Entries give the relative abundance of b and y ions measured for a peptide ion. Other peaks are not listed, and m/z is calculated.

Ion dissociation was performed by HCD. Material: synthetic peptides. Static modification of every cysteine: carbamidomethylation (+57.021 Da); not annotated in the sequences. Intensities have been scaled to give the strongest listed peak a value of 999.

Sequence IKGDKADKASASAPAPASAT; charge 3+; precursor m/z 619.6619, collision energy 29
120.066 210 y1
191.103 130 y2
242.186 60 b2
278.135 30 y3
414.235 30 b4
446.225 120 y5
464.267 20 b9(2+)
507.783 10 b10(2+)
542.330 20 b5
543.301 40 b11(2+)
586.817 30 b12(2+)
614.314 110 y7
622.336 220 b13(2+)
670.862 80 b14(2+)
706.381 999 b15(2+)
728.394 30 b7
754.907 30 b16(2+)
790.426 190 b17(2+)
833.942 130 b18(2+)
869.460 60 b19(2+)
1085.595 10 b11
1243.664 40 b13
1411.754 20 b15

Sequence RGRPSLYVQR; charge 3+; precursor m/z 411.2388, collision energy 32
175.119 639 y1
185.619 230 b3(2+)
201.627 20 y3(2+)
214.130 50 b2
277.662 80 b5(2+)
283.158 40 y4(2+)
303.178 260 y2
334.204 130 b6(2+)
370.231 40 b3
402.246 759 y3
415.735 609 b7(2+)
431.743 40 y7(2+)
465.269 490 b8(2+)
509.793 20 y8(2+)
529.299 370 b9(2+)
538.304 689 y9(2+)
565.309 999 y4
678.393 240 y5
765.425 140 y6
830.463 40 b7
862.478 360 y7
929.532 30 b8

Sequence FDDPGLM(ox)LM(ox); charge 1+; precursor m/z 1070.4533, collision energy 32
166.053 314 y1
279.137 449 y2
378.130 146 b3
426.173 775 y3
532.204 202 b5
539.257 67 y4
645.288 517 b6
693.331 999 y6
792.323 629 b7
905.407 180 b8

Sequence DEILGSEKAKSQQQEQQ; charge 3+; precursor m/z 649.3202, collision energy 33
147.076 360 y1
245.077 999 b2
275.135 60 y2
358.161 350 b3
471.245 30 b4
528.266 20 b5
532.236 20 y4
601.810 30 y10(2+)
660.295 10 y5
666.331 40 y11(2+)
707.862 20 b13(2+)
709.847 20 y12(2+)
738.358 80 y13(2+)
771.892 20 b14(2+)
794.900 90 y14(2+)
836.413 30 b15(2+)
851.442 30 y15(2+)
900.442 20 b16(2+)
943.473 20 b9
1003.480 10 y8
1074.517 20 y9
1202.612 20 y10

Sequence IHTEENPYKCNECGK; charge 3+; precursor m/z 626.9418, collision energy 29
147.113 30 y1
204.134 50 y2
251.150 410 b2
352.198 30 b3
362.667 10 b6(2+)
364.165 70 y3
448.192 30 y7(2+)
481.241 20 b4
493.208 20 y4
578.250 100 y9(2+)
607.250 40 y5
610.283 20 b5
635.271 80 y10(2+)
699.792 50 y11(2+)
724.326 140 b6
758.330 10 b12(2+)
764.314 80 y12(2+)
767.281 190 y6
814.838 999 y13(2+)
883.367 60 y14(2+)
895.376 150 y7
984.442 30 b8
1058.439 20 y8
1155.492 60 y9

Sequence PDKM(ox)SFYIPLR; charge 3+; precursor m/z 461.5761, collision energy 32
175.119 210 y1
193.132 120 y3(2+)
213.087 30 b2
288.203 60 y2
341.182 60 b3
361.663 20 b6(2+)
385.256 999 y3
443.194 10 b7(2+)
488.217 20 b4
498.340 210 y4
575.249 20 b5
643.334 10 y10(2+)
661.403 230 y5
722.318 30 b6
808.472 20 y6
885.381 70 b7
895.504 30 y7

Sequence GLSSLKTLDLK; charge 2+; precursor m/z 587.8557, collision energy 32
147.113 390 y1
171.113 260 b2
258.145 80 b3
260.197 999 y2
345.177 50 b4
359.229 10 y6(2+)
375.224 60 y3
415.771 10 y7(2+)
458.261 170 b5
459.287 90 y8(2+)
488.308 50 y4
502.803 310 y9(2+)
559.345 30 y10(2+)
586.356 30 b6
589.356 190 y5
687.404 70 b7
717.451 230 y6
800.488 40 b8
830.535 110 y7
915.515 529 b9
917.567 150 y8
1004.599 350 y9
1028.599 70 b10